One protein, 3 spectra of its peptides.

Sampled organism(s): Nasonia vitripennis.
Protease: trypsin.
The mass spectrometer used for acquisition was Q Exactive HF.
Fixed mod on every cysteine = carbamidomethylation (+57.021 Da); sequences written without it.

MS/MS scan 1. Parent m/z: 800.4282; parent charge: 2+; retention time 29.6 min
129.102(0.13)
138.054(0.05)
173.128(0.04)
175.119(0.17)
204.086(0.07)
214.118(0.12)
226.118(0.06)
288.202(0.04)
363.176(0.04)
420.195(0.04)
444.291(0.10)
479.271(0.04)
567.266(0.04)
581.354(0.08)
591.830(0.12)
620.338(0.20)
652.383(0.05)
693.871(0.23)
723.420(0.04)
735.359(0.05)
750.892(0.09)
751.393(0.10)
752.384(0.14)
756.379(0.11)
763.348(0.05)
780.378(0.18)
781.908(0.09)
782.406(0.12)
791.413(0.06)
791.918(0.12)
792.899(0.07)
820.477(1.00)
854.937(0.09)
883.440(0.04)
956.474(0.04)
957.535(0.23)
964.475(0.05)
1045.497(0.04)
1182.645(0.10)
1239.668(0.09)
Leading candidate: VNFGPQHPAAHGVLR
Match probability: 0.99
Other contenders: -
Fragment assignments: 175.119 is y1; 214.118 is b2; 226.118 is internal-PQ; 288.202 is y2; 363.176 is internal-PQH; 420.195 is internal-GPQH; 444.291 is y4; 479.271 is y9++; 581.354 is y5; 591.830 is y11++; 620.338 is y12++; 652.383 is y6; 693.871 is y13++; 723.420 is y7; 750.892 is y14++; 751.393 is y14++ isotope; 752.384 is a7; 763.348 is b7-NH3; 780.378 is b7; 791.918 is precursor-NH3++; 820.477 is y8; 957.535 is y9; 1182.645 is y11; 1239.668 is y12

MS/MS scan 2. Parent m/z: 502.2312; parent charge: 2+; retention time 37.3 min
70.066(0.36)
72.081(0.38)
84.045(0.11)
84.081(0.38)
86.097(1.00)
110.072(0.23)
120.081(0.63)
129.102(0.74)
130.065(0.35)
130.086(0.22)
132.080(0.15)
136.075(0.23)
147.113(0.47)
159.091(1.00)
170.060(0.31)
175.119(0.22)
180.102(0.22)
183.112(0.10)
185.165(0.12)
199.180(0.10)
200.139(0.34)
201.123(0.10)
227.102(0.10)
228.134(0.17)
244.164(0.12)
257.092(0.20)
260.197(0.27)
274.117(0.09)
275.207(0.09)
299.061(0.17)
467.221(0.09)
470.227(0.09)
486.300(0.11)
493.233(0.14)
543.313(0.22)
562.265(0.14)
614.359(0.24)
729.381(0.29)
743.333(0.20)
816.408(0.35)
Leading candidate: LM[Oxidation]EFYER
Match probability: 0.95
Other contenders: -
Fragment assignments: 84.045 is immonium E-H2O; 86.097 is immonium L/I; 120.081 is immonium F; 136.075 is immonium Y; 175.119 is y1; 467.221 is y3; 493.233 is precursor-H2O++; 743.333 is y5

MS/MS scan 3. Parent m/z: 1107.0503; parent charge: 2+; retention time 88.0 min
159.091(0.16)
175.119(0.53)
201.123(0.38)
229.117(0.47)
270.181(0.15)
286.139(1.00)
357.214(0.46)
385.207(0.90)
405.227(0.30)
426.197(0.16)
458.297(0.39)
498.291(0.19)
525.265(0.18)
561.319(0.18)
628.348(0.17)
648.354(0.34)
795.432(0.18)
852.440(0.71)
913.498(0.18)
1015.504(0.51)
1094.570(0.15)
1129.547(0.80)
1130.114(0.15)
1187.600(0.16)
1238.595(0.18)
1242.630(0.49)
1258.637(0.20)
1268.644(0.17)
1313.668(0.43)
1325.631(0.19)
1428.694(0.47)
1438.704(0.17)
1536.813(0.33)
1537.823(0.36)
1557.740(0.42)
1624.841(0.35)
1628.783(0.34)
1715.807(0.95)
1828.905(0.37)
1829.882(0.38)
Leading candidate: DIGVISAEDALNYGFSGVMVR
Match probability: 0.99
Other contenders: -
Fragment assignments: 175.119 is y1; 201.123 is a2; 229.117 is b2; 270.181 is internal-IGV; 286.139 is b3; 357.214 is a4; 385.207 is b4; 405.227 is y3; 498.291 is b5; 561.319 is y5; 648.354 is y6; 852.440 is y8; 1015.504 is y9; 1129.547 is y10; 1242.630 is y11; 1313.668 is y12; 1428.694 is y13; 1557.740 is y14; 1628.783 is y15; 1715.807 is y16; 1828.905 is y17

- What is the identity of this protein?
  Complex I-49kD (100114733, A0A7M6UFJ3).

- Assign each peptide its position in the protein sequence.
  VNFGPQHPAAHGVLR (86-100), LMEFYER (214-220), DIGVISAEDALNYGFSGVMVR (278-298).

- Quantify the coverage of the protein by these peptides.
  43 of 467 residues, which is 9%.